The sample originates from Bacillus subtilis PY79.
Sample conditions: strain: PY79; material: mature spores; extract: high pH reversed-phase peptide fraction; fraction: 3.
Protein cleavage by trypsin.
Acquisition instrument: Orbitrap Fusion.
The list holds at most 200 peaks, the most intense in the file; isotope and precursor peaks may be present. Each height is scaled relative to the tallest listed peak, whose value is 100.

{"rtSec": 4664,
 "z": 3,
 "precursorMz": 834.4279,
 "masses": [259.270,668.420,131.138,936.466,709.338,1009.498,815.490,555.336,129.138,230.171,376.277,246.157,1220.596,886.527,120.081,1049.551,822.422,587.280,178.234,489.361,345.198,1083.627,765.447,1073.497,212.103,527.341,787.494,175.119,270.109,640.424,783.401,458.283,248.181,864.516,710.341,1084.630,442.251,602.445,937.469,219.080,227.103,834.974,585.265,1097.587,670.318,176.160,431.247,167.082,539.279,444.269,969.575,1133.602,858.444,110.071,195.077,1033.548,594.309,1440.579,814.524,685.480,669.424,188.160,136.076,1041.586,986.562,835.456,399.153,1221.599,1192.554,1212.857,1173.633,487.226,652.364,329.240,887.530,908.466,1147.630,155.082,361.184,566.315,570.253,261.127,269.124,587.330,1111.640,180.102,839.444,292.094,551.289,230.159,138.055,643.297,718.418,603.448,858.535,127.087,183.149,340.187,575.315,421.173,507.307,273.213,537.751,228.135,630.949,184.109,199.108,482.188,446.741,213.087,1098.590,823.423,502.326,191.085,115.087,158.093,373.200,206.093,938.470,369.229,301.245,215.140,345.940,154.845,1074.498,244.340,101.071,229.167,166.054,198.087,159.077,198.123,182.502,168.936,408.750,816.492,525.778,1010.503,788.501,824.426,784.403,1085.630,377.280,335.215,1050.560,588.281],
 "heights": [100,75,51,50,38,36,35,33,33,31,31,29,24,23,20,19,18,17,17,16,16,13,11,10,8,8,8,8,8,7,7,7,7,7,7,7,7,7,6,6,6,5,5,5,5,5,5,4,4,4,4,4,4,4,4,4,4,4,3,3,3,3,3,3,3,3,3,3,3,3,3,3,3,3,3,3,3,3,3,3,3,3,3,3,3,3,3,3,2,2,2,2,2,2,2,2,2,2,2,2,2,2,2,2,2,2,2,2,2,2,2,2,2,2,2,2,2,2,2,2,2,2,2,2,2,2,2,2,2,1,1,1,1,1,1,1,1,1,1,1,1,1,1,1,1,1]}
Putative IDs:
  (tmt)-SNYDLNLM(ox)ASPGDEM(ox)LIK(tmt)	99%
Modified residues: a TMT 6/10/11-plex tag on the N-terminus, oxidation on M8, oxidation on M15 and a TMT 6/10/11-plex tag on K18; Chemical formula: C102[13C]8H179N23[15N]2O36S2; Share of listed intensity explained: 33%; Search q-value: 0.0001; Protein match: Surfactin synthase subunit 3 (srfAC, Q08787); Residues: 384-401; Neutral mass: 2500.262 Da
Labelled peaks:
131.138,reporter ion
936.466,b6
709.338,b4
129.138,reporter ion
230.171,whole tag
376.277,y1
1049.551,b7
822.422,b5
489.361,y2
1083.627,y8-CH4SO
270.109,int. PGD
710.341,b4 isotope
1084.630,y8-CH4SO isotope
602.445,y3
937.469,b6 isotope
431.247,b2
1033.548,y7-NH3
594.309,b3
814.524,y5-CH4SO
685.480,y4-CH4SO
136.076,Y immonium
399.153,int. PGDE
908.466,a6
1147.630,y8
566.315,a3
603.448,y3 isotope
823.423,b5 isotope
938.470,b6 2nd isotope
824.426,b5 2nd isotope
1085.630,y8-CH4SO 2nd isotope
377.280,y1 isotope
1050.560,b7 isotope